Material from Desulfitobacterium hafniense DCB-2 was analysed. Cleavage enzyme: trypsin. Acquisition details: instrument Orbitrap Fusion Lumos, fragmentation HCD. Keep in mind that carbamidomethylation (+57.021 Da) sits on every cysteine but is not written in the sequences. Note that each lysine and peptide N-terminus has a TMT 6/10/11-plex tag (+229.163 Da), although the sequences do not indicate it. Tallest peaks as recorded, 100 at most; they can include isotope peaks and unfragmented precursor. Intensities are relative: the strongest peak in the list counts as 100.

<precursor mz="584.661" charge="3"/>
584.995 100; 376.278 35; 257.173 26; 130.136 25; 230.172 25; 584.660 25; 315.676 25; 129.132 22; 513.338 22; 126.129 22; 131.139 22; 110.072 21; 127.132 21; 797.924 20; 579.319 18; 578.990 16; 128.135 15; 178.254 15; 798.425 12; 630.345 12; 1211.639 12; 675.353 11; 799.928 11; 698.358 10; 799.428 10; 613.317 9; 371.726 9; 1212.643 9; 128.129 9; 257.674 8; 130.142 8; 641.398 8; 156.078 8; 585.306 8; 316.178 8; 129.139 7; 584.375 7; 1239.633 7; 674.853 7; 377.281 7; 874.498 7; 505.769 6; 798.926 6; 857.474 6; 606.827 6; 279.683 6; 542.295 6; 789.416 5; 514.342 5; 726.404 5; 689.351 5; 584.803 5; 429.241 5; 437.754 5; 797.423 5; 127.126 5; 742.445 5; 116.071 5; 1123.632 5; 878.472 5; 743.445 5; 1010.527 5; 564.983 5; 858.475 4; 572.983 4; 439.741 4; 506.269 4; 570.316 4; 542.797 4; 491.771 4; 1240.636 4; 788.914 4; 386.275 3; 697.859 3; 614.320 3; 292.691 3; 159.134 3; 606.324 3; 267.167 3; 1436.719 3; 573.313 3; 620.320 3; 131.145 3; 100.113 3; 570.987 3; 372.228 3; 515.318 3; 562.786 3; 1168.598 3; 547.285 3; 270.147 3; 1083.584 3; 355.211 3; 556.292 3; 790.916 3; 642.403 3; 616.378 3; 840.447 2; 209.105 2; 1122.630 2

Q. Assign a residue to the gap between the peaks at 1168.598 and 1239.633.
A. The gap equals 71.035 and corresponds to alanine (A), which has a residue mass of 71.037.

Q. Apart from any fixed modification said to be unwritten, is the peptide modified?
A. Affirmative: oxidation on H6.

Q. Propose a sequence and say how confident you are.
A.
1. REDLNH[+15.9949]TGAHK (very likely)

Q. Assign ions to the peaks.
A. 110.072 Imm-H | 126.129 tag reporter | 127.126 tag reporter | 127.132 tag reporter | 128.129 tag reporter | 128.135 tag reporter | 129.132 tag reporter | 129.139 tag reporter | 130.136 tag reporter | 130.142 tag reporter | 131.139 tag reporter | 131.145 tag reporter | 209.105 internal AH | 230.172 intact tag | 257.173 y2++ | 257.674 y2++ iso1 | 292.691 y3++ | 315.676 b3++ | 316.178 b3++ iso1 | 371.726 y5++ | 372.228 y5++ iso1 | 376.278 y1 | 377.281 y1 iso1 | 386.275 b1 | 429.241 b5++ | 439.741 y6-NH3++ | 505.769 b6++ | 506.269 b6++ iso1 | 513.338 y2 | 514.342 y2 iso1 | 515.318 b2 | 547.285 b7-H2O++ | 556.292 b7++ | 578.990 p-NH3+++ | 584.660 p+++ | 613.317 b3-NH3 | 614.320 b3-NH3 iso1 | 620.320 b9++ | 630.345 b3 | 641.398 y4 | 642.403 y4 iso1 | 674.853 y10-H2O++ | 726.404 b4-NH3 | 742.445 y5 | 743.445 y5 iso1 | 840.447 b5-NH3 | 857.474 b5 | 858.475 b5 iso1 | 878.472 y6-NH3 | 1010.527 b6 | 1122.630 y8 | 1168.598 b8 | 1211.639 a9 | 1212.643 a9 iso1 | 1239.633 b9 | 1240.636 b9 iso1